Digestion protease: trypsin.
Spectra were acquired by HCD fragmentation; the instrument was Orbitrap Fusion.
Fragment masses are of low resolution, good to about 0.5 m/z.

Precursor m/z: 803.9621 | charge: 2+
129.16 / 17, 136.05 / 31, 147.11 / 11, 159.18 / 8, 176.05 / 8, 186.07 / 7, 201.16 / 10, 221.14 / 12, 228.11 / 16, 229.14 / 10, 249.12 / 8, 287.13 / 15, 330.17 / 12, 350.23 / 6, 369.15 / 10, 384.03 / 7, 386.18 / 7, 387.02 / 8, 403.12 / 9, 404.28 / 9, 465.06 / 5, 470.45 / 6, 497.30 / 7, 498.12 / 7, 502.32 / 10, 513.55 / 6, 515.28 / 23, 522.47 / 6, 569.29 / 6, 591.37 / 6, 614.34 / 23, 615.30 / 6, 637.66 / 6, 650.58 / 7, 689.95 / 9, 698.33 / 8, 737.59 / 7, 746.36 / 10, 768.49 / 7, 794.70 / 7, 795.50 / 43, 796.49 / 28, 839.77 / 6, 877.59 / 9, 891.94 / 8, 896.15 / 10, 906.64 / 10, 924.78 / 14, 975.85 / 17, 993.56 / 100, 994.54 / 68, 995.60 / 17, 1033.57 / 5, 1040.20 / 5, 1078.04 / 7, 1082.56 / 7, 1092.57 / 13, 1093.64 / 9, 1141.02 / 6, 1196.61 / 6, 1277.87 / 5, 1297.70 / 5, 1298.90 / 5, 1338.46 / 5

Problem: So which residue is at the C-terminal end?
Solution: Lysine, K.

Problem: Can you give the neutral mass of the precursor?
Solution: 1605.910 Da, which is the difference m/z − 1.00728 multiplied by 2.

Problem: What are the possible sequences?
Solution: DLTGQVPTPPVKQVK
Reliability: almost certain, 99%

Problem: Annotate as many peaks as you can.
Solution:
129.16 → y1-H2O
147.11 → y1
201.16 → a2
228.11 → y2-H2O
330.17 → b3
369.15 → b4-H2O
498.12 → b5-NH3
502.32 → y4
515.28 → b5
614.34 → b6
615.30 → b6 isotope
689.95 → y13²⁺
698.33 → y6
746.36 → y14²⁺
795.50 → y7
796.49 → y7 isotope
993.56 → y9
994.54 → y9 isotope
1092.57 → y10
1093.64 → y10 isotope
1277.87 → y12

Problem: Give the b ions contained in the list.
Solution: b3, b5 and b6.

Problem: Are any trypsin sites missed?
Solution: The chain stayed uncut after K12, which makes 1.

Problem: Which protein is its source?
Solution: Microtubule-associated protein 1B (Map1b, P14873), residues 520 to 534.